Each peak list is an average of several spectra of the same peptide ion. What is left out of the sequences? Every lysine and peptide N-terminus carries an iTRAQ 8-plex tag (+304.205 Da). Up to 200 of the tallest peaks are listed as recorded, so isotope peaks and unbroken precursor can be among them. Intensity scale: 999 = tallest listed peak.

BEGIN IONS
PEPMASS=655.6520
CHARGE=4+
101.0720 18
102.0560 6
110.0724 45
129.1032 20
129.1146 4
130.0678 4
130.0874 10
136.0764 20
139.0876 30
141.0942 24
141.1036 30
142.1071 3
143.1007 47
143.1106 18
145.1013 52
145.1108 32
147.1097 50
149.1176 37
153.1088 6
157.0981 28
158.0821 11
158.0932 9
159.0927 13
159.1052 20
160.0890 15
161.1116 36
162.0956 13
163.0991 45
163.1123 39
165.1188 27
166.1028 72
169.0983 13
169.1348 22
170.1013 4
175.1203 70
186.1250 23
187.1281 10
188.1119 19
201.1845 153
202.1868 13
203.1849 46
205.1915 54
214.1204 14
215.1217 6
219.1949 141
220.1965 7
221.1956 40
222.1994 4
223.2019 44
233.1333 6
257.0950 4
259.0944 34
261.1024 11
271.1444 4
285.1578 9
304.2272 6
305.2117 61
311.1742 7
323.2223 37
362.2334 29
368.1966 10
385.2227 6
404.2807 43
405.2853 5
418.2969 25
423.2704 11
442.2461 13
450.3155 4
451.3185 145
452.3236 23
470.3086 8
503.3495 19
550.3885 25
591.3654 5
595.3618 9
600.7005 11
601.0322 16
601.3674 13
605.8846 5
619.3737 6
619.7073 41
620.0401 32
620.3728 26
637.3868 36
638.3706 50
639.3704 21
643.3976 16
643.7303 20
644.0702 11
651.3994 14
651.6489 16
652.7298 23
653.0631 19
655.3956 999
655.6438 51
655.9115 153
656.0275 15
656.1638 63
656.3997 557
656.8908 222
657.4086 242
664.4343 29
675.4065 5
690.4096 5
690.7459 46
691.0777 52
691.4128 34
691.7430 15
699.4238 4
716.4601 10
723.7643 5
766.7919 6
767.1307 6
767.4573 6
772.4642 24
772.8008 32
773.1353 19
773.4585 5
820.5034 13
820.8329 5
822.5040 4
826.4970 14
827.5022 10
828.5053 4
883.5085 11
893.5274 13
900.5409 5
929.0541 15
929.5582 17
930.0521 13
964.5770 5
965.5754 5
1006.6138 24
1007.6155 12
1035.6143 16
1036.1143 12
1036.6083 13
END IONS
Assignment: VVWRPGKPAAEGVNVK (0.99)
Cleavages seen: 9 of 15
From protein: Small ribosomal subunit biogenesis GTPase RsgA (rsgA, P39286)
Position in protein: 79-94
Order not fixed by the main ion series: W3-R4, P5-K7, P8-E11
Fragment ions: [(102.0560, "imm(E)"), (129.1146, "imm(R)"), (159.0927, "imm(W)"), (305.2117, "cleaved tag"), (404.2807, "b1"), (405.2853, "b1 13C"), (423.2704, "b4^2"), (451.3185, "y1"), (452.3236, "y1 13C"), (503.3495, "b2"), (550.3885, "y2"), (600.7005, "b11^3"), (601.0322, "b11^3 13C"), (601.3674, "b11^3 13C2"), (619.7073, "b12^3"), (620.0401, "b12^3 13C"), (620.3728, "b12^3 13C2"), (651.3994, "prec-17^4"), (651.6489, "prec-17^4 13C"), (652.7298, "b13^3"), (653.0631, "b13^3 13C"), (664.4343, "y3"), (690.7459, "b14^3"), (691.0777, "b14^3 13C"), (691.4128, "b14^3 13C2"), (691.7430, "b14^3 13C3"), (716.4601, "b7^2"), (723.7643, "b15^3"), (900.5409, "b11^2"), (929.0541, "b12^2"), (929.5582, "b12^2 13C"), (930.0521, "b12^2 13C2"), (1035.6143, "b14^2"), (1036.1143, "b14^2 13C"), (1036.6083, "b14^2 13C2")]

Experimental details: The sample was prepared from Escherichia coli. The method of fragmentation was HCD.